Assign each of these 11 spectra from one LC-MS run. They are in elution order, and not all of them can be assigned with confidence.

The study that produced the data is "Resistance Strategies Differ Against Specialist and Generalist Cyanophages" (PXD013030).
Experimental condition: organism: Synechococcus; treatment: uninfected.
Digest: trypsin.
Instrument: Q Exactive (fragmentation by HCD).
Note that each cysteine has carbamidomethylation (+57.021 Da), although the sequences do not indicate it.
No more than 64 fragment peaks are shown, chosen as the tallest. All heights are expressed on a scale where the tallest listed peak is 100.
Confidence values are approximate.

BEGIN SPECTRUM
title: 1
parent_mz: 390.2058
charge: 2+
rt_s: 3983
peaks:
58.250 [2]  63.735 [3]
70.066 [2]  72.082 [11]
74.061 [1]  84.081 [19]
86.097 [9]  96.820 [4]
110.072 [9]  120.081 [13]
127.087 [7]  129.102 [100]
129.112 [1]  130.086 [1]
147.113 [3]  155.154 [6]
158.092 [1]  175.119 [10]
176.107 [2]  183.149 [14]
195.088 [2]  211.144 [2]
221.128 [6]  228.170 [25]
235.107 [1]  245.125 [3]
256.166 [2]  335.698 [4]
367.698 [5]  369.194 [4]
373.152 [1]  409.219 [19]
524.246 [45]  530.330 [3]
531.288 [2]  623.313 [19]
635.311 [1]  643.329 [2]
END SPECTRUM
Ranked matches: none found

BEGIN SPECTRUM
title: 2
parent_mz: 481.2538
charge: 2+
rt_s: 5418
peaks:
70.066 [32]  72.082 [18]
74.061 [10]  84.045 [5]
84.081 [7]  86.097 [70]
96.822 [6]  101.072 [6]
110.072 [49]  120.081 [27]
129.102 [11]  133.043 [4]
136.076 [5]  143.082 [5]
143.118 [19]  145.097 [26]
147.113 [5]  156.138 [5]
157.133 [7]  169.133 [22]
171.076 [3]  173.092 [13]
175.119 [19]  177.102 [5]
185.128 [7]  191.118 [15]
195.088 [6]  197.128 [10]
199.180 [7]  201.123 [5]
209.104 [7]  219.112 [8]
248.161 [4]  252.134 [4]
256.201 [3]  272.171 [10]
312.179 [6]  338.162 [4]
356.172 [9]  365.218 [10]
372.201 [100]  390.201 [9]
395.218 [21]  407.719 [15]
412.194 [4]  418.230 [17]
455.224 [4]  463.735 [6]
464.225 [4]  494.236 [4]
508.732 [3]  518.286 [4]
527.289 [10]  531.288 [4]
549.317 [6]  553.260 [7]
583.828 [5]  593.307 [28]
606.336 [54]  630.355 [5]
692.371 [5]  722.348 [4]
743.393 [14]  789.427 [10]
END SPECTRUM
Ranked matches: unidentified

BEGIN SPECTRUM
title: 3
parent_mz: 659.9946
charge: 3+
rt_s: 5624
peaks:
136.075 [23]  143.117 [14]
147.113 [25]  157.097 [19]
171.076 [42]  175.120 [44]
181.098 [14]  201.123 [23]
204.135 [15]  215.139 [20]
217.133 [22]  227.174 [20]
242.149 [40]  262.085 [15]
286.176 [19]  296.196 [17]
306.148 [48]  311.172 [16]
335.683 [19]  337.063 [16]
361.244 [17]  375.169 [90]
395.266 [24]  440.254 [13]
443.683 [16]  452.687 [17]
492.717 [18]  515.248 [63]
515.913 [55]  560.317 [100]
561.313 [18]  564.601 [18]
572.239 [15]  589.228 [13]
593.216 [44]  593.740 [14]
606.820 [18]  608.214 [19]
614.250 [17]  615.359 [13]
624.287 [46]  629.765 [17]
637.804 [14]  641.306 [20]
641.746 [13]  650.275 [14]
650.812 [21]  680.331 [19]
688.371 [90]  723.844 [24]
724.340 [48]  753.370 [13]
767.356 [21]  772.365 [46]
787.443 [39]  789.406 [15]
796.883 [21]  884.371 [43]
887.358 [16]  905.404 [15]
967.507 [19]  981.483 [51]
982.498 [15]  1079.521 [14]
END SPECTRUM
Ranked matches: not identified

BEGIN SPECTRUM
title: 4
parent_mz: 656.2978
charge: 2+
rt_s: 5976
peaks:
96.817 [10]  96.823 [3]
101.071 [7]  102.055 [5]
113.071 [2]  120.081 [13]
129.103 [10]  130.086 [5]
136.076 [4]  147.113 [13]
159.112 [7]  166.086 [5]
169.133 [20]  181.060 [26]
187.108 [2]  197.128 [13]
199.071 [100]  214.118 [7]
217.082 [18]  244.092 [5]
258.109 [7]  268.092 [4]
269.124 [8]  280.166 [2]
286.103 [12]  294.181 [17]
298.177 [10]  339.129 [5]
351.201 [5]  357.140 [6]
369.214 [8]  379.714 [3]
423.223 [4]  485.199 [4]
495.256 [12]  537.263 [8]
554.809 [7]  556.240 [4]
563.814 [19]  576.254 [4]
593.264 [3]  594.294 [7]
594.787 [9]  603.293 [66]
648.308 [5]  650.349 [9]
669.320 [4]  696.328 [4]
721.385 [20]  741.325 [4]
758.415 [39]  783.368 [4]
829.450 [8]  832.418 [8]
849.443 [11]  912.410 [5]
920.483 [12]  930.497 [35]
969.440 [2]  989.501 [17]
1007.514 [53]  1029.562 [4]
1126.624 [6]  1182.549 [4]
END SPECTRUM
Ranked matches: none found

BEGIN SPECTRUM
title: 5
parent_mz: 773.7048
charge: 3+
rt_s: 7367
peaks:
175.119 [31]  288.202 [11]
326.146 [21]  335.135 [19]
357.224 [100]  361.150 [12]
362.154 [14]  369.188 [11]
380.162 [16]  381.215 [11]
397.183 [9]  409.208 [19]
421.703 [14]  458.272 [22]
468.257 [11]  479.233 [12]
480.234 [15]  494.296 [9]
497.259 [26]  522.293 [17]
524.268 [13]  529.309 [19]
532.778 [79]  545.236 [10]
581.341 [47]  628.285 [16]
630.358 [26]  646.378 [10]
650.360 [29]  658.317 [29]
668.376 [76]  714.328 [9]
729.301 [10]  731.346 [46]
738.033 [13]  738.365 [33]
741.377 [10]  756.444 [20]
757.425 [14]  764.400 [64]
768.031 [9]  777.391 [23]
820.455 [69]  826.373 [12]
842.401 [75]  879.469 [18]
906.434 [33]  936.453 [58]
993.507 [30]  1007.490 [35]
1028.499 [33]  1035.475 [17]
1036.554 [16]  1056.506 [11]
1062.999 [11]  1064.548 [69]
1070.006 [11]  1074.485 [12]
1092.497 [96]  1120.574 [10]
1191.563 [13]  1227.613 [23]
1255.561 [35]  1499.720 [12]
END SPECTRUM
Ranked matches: no confident match

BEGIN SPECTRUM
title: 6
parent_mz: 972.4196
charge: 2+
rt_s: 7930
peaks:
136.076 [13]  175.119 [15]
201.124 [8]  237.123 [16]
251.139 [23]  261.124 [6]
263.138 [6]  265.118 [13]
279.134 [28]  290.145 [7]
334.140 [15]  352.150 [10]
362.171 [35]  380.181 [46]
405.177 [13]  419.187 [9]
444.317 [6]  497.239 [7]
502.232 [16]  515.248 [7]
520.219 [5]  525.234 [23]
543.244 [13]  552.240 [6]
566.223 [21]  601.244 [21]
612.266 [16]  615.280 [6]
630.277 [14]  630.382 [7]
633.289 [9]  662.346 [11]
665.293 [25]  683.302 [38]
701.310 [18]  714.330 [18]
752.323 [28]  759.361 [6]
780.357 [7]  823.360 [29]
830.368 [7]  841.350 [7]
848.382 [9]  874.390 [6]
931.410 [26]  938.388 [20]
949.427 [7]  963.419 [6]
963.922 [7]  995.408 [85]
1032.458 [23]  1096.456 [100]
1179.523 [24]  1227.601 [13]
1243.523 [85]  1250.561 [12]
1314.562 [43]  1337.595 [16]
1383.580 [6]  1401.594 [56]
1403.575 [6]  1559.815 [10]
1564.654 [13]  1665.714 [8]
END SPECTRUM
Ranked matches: no peptide assigned

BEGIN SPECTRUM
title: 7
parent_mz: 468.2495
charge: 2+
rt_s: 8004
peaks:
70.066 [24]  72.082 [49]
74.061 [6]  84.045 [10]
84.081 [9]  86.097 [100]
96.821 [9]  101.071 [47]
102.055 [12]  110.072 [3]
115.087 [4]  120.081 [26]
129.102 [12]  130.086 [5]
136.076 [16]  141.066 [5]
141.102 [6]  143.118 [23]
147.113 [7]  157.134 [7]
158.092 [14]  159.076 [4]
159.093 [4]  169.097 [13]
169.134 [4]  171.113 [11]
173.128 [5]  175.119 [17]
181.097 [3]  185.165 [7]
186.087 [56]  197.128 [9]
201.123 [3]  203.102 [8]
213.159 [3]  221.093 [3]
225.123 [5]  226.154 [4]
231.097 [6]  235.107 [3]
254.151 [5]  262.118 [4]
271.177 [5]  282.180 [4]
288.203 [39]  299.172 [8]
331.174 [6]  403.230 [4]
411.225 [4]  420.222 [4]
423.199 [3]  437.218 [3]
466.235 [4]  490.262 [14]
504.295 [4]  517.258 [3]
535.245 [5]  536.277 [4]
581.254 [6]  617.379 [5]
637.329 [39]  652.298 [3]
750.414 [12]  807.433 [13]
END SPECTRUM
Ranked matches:
1) ANIYAGAQK | 0.45
2) other | 0.55
Annotation:
- y1, 147.113
- y4, 403.230
- y6, 637.329
- y7, 750.414
- b2, 186.087
- b3, 299.172
- y1-H2O, 129.102
- y1-NH3, 130.086
- a2, 158.092
- a3, 271.177
- immonium Q-NH3, 84.045
- immonium K-NH3, 84.081
- immonium L/I, 86.097
- immonium Q, 101.071
- immonium Y, 136.076

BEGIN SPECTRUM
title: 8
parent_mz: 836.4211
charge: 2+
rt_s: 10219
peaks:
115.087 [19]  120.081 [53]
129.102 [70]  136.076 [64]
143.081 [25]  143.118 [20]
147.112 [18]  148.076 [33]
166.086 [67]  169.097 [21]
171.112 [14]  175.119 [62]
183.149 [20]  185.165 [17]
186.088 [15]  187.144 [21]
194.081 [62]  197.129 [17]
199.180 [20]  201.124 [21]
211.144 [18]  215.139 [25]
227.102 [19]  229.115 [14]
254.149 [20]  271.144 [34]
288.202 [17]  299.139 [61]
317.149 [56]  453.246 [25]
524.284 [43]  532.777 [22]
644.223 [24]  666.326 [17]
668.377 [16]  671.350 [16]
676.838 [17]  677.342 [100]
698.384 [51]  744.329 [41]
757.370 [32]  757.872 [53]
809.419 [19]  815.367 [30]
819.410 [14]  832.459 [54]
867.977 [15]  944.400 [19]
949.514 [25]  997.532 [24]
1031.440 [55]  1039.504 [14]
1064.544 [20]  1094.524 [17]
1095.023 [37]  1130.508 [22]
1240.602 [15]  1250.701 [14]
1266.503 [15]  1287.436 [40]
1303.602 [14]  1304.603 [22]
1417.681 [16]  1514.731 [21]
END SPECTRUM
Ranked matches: unassigned

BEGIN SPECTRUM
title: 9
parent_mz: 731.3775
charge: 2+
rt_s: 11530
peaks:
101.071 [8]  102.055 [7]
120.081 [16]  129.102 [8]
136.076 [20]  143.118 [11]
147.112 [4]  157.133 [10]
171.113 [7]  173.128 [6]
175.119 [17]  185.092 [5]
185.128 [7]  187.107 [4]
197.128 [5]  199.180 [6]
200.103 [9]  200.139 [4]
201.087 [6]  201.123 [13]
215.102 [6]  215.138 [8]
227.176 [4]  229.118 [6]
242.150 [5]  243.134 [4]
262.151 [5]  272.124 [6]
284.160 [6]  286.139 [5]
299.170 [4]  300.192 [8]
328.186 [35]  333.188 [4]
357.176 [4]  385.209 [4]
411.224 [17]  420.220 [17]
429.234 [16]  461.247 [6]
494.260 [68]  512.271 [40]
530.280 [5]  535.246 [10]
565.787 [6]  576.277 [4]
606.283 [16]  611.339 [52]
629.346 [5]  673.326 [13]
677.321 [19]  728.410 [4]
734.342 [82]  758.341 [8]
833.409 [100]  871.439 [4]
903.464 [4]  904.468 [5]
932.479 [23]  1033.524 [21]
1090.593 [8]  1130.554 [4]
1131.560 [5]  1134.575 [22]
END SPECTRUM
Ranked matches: not identified

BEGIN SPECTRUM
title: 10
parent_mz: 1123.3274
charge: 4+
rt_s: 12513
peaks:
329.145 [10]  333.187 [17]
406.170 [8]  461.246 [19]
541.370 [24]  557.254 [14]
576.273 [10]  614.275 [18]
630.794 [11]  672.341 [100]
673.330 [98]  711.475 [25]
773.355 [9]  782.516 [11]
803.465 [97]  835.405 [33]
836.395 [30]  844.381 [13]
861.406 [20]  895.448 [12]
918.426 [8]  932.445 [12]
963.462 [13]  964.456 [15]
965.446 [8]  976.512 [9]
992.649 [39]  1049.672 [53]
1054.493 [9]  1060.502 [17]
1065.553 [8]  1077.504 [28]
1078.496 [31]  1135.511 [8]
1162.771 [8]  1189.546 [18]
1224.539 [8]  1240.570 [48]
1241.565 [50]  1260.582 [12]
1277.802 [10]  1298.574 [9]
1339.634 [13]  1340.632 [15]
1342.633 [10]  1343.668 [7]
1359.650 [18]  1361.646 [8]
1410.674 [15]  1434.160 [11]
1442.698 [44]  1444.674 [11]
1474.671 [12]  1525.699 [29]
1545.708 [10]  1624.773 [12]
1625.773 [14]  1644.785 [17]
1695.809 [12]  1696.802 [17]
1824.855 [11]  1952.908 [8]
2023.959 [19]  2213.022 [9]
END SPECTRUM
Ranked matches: none found

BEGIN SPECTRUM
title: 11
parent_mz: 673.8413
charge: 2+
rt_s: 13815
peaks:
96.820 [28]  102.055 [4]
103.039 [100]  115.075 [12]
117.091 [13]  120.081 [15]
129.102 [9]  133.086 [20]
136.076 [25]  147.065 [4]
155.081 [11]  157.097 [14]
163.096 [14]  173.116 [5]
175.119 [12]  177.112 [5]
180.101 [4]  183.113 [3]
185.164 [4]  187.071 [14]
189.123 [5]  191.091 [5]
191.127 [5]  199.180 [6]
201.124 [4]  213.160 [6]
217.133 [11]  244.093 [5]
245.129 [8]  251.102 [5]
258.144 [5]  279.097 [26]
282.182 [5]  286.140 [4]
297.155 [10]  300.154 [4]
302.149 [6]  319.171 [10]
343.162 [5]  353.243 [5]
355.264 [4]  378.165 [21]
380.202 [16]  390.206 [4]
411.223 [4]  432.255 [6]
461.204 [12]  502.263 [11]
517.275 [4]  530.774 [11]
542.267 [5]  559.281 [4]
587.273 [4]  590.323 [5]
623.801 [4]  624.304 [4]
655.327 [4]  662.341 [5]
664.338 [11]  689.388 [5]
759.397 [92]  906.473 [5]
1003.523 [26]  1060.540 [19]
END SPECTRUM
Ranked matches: no confident match